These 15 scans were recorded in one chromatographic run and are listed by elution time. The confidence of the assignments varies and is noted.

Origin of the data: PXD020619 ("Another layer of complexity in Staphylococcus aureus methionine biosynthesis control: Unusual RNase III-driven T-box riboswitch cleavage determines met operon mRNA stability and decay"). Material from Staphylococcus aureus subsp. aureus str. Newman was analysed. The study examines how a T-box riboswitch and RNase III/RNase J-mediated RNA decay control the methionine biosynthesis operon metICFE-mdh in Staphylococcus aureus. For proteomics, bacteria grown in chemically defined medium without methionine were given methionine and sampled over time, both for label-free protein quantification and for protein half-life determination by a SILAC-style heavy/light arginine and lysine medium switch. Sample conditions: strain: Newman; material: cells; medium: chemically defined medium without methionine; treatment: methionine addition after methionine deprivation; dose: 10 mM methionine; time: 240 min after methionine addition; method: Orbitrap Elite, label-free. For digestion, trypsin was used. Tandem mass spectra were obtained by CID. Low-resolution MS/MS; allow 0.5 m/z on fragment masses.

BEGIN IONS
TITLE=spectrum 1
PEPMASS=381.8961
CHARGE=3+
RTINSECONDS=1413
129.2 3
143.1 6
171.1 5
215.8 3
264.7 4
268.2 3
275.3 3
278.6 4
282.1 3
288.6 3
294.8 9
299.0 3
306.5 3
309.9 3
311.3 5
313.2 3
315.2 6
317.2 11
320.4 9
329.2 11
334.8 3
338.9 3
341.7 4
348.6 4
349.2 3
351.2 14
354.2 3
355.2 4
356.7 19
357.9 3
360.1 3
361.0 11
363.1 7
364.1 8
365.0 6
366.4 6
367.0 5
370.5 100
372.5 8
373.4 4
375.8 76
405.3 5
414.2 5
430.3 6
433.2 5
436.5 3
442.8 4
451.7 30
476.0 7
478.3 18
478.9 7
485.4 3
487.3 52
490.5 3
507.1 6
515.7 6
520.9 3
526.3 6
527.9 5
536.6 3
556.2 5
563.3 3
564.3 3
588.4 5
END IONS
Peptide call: AVK[Carbamidomethyl]EATGLGLK
Probability correct: 35%
Other possibilities: AVKE[Carbamidomethyl]ATGLGLK 35%
Peaks accounted for, assuming the first:
317.2: y3
430.3: y4
588.4: y6
294.8: y6^2+
171.1: b2
485.4: b4
329.2: b6^2+
478.3: y9-18^2+
320.4: b6-18^2+
487.3: y5 or y9^2+
375.8: prec-18^3+

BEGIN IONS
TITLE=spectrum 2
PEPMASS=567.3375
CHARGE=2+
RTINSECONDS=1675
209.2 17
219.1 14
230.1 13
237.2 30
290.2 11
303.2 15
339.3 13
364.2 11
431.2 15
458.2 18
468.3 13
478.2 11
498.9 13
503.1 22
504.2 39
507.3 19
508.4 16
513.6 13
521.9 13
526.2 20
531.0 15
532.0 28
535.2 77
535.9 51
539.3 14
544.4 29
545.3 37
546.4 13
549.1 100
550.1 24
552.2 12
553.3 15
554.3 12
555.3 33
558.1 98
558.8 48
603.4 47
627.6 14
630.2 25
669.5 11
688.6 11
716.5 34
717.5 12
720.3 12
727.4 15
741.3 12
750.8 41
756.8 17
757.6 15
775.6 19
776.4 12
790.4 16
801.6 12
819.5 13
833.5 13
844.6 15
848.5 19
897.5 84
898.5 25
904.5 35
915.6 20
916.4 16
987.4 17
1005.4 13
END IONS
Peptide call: AFAQLVTK[Carbamidomethyl]AK
Probability correct: 70%
Peaks accounted for:
504.2: y4
603.4: y5
716.5: y6
844.6: y7
915.6: y8
532.0: y9^2+
219.1: b2
290.2: b3
558.1: prec-18^2+
717.5: y6 13C

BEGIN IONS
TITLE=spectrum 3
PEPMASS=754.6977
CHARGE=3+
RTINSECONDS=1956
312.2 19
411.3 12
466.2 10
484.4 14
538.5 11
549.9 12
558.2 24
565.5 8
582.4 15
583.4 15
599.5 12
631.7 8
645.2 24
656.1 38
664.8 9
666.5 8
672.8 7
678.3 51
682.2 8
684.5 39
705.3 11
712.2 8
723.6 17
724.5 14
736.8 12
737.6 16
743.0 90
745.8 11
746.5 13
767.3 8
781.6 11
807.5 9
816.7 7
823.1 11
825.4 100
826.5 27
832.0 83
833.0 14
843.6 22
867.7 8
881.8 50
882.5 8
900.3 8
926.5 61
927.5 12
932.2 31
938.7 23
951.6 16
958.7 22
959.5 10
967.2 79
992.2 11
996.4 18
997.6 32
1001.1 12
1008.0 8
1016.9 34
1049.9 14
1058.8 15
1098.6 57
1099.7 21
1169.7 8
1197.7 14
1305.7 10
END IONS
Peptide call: ETVGNVTDNKELEKEGQQ[Deamidated]DK
Probability correct: 50%
Other possibilities: ETVGNVTDNKELEKEGQ[Deamidated]QDK 40%
Peaks accounted for, assuming the first:
705.3: y6
538.5: y9^2+
781.6: y13^2+
832.0: y14^2+
881.8: y15^2+
938.7: y16^2+
967.2: y17^2+
645.2: y17^3+
1016.9: y18^2+
678.3: y18^3+
1001.1: b18^2+
558.2: y5-18
312.2: b3-18
1169.7: b11-18
992.2: b18-18^2+

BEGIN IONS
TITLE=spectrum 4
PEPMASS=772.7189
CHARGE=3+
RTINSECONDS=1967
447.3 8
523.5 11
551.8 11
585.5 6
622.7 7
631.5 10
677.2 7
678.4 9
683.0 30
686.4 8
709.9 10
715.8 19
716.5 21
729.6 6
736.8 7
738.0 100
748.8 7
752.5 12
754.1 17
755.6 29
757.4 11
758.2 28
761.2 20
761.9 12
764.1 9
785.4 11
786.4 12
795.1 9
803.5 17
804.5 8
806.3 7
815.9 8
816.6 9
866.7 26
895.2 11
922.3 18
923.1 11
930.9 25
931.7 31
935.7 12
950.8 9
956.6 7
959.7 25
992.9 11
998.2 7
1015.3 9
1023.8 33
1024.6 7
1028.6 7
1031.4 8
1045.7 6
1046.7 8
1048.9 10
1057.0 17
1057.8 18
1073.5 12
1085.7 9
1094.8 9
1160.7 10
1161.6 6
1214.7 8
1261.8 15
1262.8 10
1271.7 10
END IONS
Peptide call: GNVK[Carbamidomethyl]ETVGNVTDNKNLENEGK
Probability correct: 40%
Other possibilities: [Carbamidomethyl]-GNVKETVGNVTDNKNLENEGK 30%; GNVKE[Carbamidomethyl]TVGNVTDNKNLENEGK 5%
Peaks accounted for, assuming the first:
447.3: y4
803.5: y7
931.7: y8
1045.7: y9
523.5: y9^2+
1160.7: y10
1261.8: y11
631.5: y11^2+
738.0: y13^2+
815.9: y15^2+
866.7: y16^2+
930.9: y17^2+
1023.8: y18^2+
683.0: y18^3+
1073.5: y19^2+
754.1: y20^3+
585.5: b5
686.4: b6
956.6: b9
1271.7: b12
935.7: b17^2+
992.9: b18^2+
1057.0: b19^2+
1085.7: b20^2+
1028.6: y9-17
785.4: b7 or y7-18
804.5: y7 13C
1161.6: y10 13C
1262.8: y11 13C

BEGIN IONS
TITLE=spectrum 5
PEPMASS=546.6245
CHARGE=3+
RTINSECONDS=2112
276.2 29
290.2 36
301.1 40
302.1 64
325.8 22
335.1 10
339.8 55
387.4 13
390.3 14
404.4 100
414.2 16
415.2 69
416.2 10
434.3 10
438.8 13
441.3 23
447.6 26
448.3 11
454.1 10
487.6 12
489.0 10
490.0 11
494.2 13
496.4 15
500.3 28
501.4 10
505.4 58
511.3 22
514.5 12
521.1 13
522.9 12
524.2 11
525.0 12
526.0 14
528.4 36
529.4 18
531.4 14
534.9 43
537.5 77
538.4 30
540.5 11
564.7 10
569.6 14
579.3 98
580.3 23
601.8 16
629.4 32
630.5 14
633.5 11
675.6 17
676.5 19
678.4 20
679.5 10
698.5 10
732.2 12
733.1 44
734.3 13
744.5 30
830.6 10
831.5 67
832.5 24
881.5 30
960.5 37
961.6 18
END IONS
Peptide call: GRVEHVESN[Deamidated]EILVR
Probability correct: 98%
Peaks accounted for:
387.4: y3
500.3: y4
629.4: y5
744.5: y6
831.5: y7
960.5: y8
579.3: b5
290.2: b5^2+
678.4: b6
339.8: b6^2+
404.4: b7^2+
505.4: b9^2+
501.4: y4 13C
580.3: b5 13C
630.5: y5 13C
679.5: b6 13C
832.5: y7 13C
961.6: y8 13C

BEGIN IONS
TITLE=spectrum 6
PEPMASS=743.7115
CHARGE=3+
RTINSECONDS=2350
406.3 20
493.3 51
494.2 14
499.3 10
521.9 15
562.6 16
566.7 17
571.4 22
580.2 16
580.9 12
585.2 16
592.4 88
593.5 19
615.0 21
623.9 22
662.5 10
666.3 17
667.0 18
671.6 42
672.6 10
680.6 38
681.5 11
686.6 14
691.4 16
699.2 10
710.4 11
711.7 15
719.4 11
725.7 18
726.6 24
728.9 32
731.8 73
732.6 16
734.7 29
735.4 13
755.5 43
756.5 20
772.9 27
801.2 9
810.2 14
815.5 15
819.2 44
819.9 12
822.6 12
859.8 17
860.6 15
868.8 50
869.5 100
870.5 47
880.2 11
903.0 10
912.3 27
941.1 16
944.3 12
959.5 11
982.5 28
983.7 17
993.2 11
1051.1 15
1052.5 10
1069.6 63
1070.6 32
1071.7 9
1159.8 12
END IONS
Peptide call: KDNKVTEGSTVSINYVSGSSR via the M+1 peak
Probability correct: 95%
Peaks accounted for:
406.3: y4
493.3: y5
592.4: y6
755.5: y7
869.5: y8
982.5: y9
1069.6: y10
822.6: y16^2+
993.2: y19^2+
815.5: b7
959.5: b9
623.9: b12^2+
680.6: b13^2+
819.2: b15^2+
868.8: b16^2+
912.3: b17^2+
521.9: b10-18^2+
615.0: b12-18^2+
671.6: b13-18^2+
494.2: y5 13C
593.5: y6 13C
756.5: y7 13C
870.5: y8 13C
983.7: y9 13C
1070.6: y10 13C

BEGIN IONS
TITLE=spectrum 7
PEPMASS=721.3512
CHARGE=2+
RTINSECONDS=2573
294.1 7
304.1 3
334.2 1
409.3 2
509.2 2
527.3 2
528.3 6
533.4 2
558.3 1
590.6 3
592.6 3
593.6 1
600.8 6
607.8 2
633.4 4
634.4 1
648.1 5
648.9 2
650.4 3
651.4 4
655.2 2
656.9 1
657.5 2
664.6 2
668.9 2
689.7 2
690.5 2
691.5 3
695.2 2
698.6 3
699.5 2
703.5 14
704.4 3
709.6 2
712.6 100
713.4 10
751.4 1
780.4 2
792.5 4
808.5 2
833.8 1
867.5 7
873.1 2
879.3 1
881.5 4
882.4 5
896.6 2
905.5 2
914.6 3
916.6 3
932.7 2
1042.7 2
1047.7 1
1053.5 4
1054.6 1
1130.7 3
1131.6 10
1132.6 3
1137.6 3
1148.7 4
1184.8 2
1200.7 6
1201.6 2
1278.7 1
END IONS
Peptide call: QLFGESEGK[Carbamidomethyl]DFK
Probability correct: 65%
Other possibilities: QLFGESEGKD[Carbamidomethyl]FK 5%
Peaks accounted for, assuming the first:
294.1: y2
409.3: y3
651.4: y5
867.5: y7
1053.5: y9
1200.7: y10
600.8: y10^2+
657.5: y11^2+
1148.7: b10
633.4: y5-18
1130.7: b10-18
1131.6: b10-17
712.6: prec-18^2+
1054.6: y9 13C
1132.6: b10-17 13C
1201.6: y10 13C

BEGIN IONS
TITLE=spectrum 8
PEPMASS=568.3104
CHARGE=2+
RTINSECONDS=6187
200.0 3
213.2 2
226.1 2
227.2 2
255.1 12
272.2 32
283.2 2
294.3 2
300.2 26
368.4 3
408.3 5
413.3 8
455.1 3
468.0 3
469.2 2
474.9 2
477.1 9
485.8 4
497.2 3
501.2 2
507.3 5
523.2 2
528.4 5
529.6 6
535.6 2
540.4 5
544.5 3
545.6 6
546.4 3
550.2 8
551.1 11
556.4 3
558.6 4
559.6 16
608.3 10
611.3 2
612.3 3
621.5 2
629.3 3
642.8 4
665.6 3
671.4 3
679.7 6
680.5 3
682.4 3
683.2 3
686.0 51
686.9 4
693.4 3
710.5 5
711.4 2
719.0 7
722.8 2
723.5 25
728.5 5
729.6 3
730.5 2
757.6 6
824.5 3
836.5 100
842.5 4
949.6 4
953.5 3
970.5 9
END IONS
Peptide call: WIIDTVNKF
Probability correct: 99%
Peaks accounted for:
294.3: y2
408.3: y3
507.3: y4
608.3: y5
723.5: y6
836.5: y7
949.6: y8
300.2: b2
413.3: b3
528.4: b4
629.3: b5
728.5: b6
842.5: b7
970.5: b8
611.3: b5-18
710.5: b6-18
824.5: b7-18
953.5: b8-17
272.2: a2
559.6: prec-18^2+
729.6: b6 13C

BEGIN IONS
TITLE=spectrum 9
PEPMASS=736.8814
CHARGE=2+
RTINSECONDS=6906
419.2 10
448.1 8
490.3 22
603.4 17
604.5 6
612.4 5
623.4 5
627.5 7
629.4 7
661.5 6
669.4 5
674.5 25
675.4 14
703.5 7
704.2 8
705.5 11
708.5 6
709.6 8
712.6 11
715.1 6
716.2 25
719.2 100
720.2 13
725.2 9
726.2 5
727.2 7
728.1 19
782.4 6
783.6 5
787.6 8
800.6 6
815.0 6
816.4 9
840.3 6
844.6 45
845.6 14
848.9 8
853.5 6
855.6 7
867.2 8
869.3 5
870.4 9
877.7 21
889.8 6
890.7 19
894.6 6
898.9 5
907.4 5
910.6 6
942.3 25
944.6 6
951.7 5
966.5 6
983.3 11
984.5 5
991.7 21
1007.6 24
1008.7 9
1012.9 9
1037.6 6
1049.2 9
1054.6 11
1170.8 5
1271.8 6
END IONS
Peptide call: [Carbamidomethyl]-GSTYYGIALALMR
Probability correct: 45%
Peaks accounted for:
419.2: y3
490.3: y4
603.4: y5
674.5: y6
787.6: y7
844.6: y8
1007.6: y9
1170.8: y10
1271.8: y11
629.4: b5
870.4: b8
1054.6: b10
728.1: prec-18^2+
604.5: y5 13C
675.4: y6 13C
845.6: y8 13C
1008.7: y9 13C

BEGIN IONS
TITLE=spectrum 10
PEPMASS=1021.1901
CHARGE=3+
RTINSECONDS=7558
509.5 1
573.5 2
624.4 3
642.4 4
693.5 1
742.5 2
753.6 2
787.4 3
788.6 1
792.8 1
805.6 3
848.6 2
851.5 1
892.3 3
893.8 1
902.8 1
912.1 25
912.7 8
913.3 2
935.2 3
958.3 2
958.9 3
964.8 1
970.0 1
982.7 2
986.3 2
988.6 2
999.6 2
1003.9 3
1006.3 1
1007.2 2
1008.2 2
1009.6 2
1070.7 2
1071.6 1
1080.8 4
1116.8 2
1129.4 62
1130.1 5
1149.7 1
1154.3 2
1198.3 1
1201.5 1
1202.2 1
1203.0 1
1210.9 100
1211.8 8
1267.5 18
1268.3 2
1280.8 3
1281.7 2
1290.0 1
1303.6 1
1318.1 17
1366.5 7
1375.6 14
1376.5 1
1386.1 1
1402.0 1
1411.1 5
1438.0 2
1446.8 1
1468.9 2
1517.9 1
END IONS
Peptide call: VAAADTIYPFTQAEN[Deamidated]VWLPNKNDIIEK
Probability correct: 35%
Other possibilities: VAAADTIYPFTQAENVWLPN[Deamidated]KNDIIEK 25%; VAAADTIYPFTQAENVWLPNKN[Deamidated]DIIEK 25%; VAAADTIYPFTQ[Deamidated]AENVWLPNKNDIIEK 10%
Peaks accounted for, assuming the first:
1080.8: y18^2+
1129.4: y19^2+
1210.9: y20^2+
1267.5: y21^2+
1318.1: y22^2+
1375.6: y23^2+
1411.1: y24^2+
642.4: b7
805.6: b8
1280.8: b23^2+
624.4: b7-18
787.4: b8-18
788.6: b8-18 13C

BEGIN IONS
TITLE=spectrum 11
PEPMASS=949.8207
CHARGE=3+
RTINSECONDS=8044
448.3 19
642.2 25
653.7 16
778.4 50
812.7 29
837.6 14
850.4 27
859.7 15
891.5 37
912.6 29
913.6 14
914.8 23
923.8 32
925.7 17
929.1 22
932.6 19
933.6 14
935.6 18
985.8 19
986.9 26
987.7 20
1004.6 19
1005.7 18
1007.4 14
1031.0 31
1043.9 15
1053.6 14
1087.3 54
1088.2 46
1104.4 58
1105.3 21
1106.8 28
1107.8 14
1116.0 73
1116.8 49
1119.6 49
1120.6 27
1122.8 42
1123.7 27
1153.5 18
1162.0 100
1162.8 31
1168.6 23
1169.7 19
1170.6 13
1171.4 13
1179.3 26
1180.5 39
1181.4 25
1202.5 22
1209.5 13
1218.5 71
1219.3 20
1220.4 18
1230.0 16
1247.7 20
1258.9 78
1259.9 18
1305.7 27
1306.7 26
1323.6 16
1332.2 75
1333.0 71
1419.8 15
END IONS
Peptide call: [Carbamidomethyl]-KFGVEPVVAINAFIHDTDAEVEYVK
Probability correct: 20%
Other possibilities: K[Carbamidomethyl]FGVEPVVAINAFIHDTDAEVEYVK 10%
Peaks accounted for, assuming the first:
837.6: y7
1053.6: y9
1168.6: y10
1305.7: y11
932.6: y16^2+
1116.0: y20^2+
1180.5: y21^2+
1230.0: y22^2+
642.2: b12^2+
1169.7: y10 13C
1306.7: y11 13C

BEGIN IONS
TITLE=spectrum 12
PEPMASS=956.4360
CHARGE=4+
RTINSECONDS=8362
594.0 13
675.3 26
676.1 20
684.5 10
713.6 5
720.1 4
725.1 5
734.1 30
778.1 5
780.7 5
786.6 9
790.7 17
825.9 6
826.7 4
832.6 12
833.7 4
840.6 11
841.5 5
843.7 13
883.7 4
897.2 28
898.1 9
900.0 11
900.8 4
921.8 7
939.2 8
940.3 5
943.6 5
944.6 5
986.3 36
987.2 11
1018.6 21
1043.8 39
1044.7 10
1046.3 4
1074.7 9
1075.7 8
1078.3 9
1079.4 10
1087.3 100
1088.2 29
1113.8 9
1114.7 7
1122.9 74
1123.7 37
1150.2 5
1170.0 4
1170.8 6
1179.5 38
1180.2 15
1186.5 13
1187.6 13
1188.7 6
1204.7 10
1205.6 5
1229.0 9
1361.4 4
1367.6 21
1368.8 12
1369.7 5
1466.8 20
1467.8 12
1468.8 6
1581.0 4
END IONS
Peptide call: [Delta:H(2)C(2)]-EGYNVVDHYTYVLASDGDLMEGISHEAASFAGHNK
Probability correct: 25%
Peaks accounted for:
713.6: y14^2+
778.1: y15^2+
843.7: y16^2+
900.0: y17^2+
986.3: y19^2+
1043.8: y20^2+
1087.3: y21^2+
1122.9: y22^2+
1179.5: y23^2+
1229.0: y24^2+
1150.2: y32^3+
1204.7: b10
1367.6: b11
684.5: b11^2+
1466.8: b12
734.1: b12^2+
790.7: b13^2+
1078.3: y21-18^2+
1113.8: y22-18^2+
1186.5: b10-18
786.6: y23^3+ or b7-17
1205.6: b10 13C
1467.8: b12 13C

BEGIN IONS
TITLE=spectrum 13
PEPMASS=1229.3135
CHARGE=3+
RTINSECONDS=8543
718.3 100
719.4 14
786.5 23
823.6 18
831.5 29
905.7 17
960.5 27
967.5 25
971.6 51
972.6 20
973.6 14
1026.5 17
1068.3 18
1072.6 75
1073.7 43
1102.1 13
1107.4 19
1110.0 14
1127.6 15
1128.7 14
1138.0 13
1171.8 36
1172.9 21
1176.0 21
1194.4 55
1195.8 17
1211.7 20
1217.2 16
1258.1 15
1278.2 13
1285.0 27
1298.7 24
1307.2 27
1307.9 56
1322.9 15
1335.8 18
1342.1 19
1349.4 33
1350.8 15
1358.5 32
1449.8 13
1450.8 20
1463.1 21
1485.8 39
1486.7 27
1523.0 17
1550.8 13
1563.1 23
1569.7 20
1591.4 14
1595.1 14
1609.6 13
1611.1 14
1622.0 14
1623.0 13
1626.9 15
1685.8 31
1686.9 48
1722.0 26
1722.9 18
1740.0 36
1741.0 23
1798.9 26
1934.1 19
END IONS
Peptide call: IVLPEGEDERVLTAATQLQATDYVTPIVLGDETK via the M+1 peak
Probability correct: 80%
Peaks accounted for:
971.6: y9
1072.6: y10
1171.8: y11
1449.8: y13
1550.8: y14
1622.0: y15
1026.5: y28^3+
1350.8: b12
1523.0: b14
1068.3: b20^2+
1176.0: b22^2+
1307.2: b24^2+
1463.1: b27^2+
972.6: y9 13C
1073.7: y10 13C
1172.9: y11 13C
1623.0: y15 13C

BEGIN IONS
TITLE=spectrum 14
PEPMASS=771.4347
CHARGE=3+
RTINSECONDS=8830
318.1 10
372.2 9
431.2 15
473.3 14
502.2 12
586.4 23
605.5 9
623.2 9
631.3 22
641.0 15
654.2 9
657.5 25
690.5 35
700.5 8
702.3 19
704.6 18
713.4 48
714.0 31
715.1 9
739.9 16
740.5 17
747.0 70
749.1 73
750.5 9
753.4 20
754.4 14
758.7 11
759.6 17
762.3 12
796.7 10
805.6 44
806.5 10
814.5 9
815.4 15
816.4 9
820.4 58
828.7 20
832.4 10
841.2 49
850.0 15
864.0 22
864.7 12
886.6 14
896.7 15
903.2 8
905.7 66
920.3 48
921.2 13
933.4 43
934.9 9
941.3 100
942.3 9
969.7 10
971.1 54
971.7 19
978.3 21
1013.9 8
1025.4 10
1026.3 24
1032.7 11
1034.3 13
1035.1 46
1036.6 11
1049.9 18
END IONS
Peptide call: [Carbamidomethyl]-KKLEPQDIAEAVLYALTQPK
Probability correct: 30%
Other possibilities: KK[Carbamidomethyl]LEPQDIAEAVLYALTQPK 15%; K[Carbamidomethyl]KLEPQDIAEAVLYALTQPK 10%; KKLEPQD[Carbamidomethyl]IAEAVLYALTQPK 5%
Peaks accounted for, assuming the first:
372.2: y3
473.3: y4
586.4: y5
657.5: y6
820.4: y7
933.4: y8
1032.7: y9
605.5: b10^2+
641.0: b11^2+
690.5: b12^2+
747.0: b13^2+
828.7: b14^2+
864.0: b15^2+
920.3: b16^2+
971.1: b17^2+
1035.1: b18^2+

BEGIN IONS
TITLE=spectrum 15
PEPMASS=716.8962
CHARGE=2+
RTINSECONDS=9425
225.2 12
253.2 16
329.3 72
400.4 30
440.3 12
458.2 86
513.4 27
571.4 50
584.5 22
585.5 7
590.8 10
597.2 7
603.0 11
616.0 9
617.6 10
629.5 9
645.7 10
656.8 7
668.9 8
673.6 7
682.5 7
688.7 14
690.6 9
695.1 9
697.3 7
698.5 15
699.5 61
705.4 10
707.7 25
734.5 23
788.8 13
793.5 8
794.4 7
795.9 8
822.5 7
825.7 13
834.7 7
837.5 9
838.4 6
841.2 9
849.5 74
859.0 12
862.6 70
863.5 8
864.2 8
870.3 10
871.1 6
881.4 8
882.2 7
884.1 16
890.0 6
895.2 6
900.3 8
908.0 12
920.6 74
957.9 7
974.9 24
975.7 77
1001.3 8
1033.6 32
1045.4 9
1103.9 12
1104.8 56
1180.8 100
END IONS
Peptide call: [Delta:H(2)C(2)]-LIFIADYIEPGR
Probability correct: 90%
Peaks accounted for:
329.3: y3
458.2: y4
571.4: y5
734.5: y6
849.5: y7
920.6: y8
1033.6: y9
1180.8: y10
590.8: y10^2+
253.2: b2
400.4: b3
513.4: b4
584.5: b5
699.5: b6
862.6: b7
975.7: b8
1104.8: b9
440.3: y4-18
682.5: b6-17
225.2: a2
834.7: a7
585.5: b5 13C
863.5: b7 13C